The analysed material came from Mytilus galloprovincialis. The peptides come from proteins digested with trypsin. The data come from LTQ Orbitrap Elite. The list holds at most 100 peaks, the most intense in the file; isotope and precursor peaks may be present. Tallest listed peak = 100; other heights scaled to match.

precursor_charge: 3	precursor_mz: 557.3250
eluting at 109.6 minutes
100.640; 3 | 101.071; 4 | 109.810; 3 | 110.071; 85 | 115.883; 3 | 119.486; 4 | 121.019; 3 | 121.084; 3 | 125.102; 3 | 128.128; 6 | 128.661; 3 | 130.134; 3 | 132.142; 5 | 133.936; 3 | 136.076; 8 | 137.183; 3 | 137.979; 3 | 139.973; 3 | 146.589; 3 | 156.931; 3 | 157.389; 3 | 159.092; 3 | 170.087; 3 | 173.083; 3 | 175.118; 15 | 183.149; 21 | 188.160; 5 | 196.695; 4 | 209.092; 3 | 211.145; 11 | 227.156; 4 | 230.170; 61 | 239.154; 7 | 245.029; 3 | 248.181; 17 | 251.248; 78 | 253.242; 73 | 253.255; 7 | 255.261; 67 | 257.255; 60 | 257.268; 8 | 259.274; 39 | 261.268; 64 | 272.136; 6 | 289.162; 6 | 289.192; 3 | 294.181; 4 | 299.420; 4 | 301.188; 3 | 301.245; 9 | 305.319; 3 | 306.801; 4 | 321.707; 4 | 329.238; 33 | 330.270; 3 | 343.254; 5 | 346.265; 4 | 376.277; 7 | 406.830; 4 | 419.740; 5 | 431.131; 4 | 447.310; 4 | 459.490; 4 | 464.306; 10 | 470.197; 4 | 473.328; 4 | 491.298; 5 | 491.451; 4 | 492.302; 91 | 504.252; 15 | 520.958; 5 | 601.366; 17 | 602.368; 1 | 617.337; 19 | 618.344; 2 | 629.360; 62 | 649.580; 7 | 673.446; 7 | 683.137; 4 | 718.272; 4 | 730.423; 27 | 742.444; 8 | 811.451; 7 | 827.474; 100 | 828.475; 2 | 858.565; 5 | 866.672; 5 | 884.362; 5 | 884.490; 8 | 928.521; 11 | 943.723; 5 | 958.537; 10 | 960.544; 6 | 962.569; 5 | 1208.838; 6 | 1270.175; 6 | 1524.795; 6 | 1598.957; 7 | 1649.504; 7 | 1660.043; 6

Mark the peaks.
immonium H 110.071
reporter ion 128.128
reporter ion 130.134
immonium Y 136.076
y1 175.118
intact tag 230.170
y2-NH3 272.136
y2 289.162
a1 301.245
b1 329.238
a2 464.306
b2 492.302
y4 504.252
a3 601.366
a3 isotope 602.368
y5 617.337
y5 isotope 618.344
b3 629.360
y6 730.423
b4 742.444
y7 827.474
y7 isotope 828.475
y8 928.521

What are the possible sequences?
(tmt)-VYHLTPLLTNNR
Conf.: firm, 99%

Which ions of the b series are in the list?
b1, b2, b3 and b4.

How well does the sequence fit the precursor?
The theoretical m/z is 557.3244, which gives an error of +1.0 ppm.

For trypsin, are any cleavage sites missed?
No missed cleavages.

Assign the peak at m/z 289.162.
Assignment for m/z 289.162: y2, i.e. the last 2 residues (NR), charge 1+.